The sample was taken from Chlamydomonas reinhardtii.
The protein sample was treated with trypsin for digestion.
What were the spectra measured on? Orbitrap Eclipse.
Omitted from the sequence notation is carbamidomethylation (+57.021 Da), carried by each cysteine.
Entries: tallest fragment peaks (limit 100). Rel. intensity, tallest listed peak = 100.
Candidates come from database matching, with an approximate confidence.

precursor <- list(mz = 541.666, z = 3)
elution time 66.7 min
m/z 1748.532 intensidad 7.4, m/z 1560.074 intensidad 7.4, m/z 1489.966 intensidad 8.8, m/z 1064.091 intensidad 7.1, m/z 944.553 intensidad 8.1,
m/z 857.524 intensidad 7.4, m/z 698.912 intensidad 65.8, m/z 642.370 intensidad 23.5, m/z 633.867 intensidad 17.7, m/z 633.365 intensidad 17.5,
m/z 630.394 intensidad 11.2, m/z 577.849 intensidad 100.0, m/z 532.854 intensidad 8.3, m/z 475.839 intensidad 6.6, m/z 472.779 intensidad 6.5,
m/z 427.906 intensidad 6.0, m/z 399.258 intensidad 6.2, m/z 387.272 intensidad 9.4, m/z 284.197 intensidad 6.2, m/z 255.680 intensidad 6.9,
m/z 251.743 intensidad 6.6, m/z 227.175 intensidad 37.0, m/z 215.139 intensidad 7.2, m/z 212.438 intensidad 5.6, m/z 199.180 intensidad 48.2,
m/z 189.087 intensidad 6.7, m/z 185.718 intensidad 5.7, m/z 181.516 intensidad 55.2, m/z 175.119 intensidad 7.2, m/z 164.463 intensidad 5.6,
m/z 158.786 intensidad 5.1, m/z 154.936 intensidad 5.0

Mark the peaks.
175.12 is y1 | 199.18 is a2 | 227.18 is b2 | 387.27 is y3 | 472.78 is y8^2 | 577.85 is y10^2 | 630.39 is y5 | 633.37 is y11-H2O^2 | 633.87 is y11-H2O^2 13C | 642.37 is y11^2 | 698.91 is y12^2 | 857.52 is y7 | 944.55 is y8

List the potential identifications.
1. LLLEPLSNIKDVLR - 0.99